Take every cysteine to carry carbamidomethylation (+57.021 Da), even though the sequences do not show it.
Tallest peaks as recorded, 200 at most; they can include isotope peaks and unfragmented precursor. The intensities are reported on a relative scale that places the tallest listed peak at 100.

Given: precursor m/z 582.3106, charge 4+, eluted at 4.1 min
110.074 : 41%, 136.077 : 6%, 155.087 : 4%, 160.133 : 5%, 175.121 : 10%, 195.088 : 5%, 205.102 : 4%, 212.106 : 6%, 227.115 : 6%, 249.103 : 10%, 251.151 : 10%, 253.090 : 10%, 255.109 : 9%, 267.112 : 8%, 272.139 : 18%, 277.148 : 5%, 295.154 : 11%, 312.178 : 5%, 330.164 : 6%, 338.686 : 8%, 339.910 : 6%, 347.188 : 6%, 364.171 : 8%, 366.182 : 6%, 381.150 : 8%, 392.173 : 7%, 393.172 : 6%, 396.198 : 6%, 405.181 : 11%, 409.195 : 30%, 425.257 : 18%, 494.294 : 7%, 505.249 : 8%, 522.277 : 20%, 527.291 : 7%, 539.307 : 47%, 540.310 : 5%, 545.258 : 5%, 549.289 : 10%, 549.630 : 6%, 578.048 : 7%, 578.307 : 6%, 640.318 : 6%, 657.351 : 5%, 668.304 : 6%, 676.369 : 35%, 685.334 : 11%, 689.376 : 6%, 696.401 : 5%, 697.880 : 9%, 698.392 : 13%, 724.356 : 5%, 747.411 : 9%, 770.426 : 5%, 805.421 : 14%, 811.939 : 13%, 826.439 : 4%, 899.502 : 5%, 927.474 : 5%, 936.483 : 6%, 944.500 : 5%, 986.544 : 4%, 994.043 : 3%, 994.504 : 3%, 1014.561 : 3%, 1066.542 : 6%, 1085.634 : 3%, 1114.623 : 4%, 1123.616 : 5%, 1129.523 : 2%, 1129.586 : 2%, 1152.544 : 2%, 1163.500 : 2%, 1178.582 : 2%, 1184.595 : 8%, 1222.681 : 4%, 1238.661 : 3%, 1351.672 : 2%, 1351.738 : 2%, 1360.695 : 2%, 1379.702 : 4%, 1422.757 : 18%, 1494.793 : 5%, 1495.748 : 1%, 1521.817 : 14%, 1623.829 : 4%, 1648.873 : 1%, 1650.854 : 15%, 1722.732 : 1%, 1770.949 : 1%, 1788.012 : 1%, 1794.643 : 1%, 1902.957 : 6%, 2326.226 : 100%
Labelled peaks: 175.121 y1+ +R | 312.178 y2+ +H | 425.257 y3+ +I | 539.307 y4+ +N | 676.369 y5+ +H | 338.686 y5++ | 805.421 y6+ +E | 1114.623 y9+ +PLV | 272.139 b2+ +RD | 409.195 b3+ +H | 205.102 b3++ | 522.277 b4+ +L | 685.334 b5+ +Y | 927.474 b7+ +LE | 1422.757 b11+ | 1521.817 b12+ +V | 1650.854 b13+ +E | 295.154 y2-NH3+ | 549.289 y9-NH3++ | 255.109 b2-NH3+ | 392.173 b3-NH3+ | 505.249 b4-NH3+ | 668.304 b5-NH3+ | 1066.542 b8-NH3+ | 657.351 a5+ | 578.048 precursor-NH3++++ | 2326.226 precursor+ | 251.151 int. HL | 267.112 int. EH | 366.182 int. DHL | 110.074 imm H | 136.077 imm Y | 540.310 y4+ iso1
Shortlist:
1. RDHLYLEREPLVEHNIHR (0.99)
Mods: none | Formula: C102H160N34O29 | Monoisotopic mass: 2325.2090 Da | Bond coverage: 13 of 17 | Observed mass: 2325.213 Da | Residues whose order the peaks leave open: R1-D2, L6-E7, R8-E9, P10-L11

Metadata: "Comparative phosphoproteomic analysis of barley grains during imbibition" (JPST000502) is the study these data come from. Experimental condition: organism: Hordeum vulgare; strain: Golden Promise; material: embryo; extract: phosphopeptide enrichment (HAMMOC, titania). The proteins were cleaved with trypsin. Mass spectrometer: TripleTOF 5600.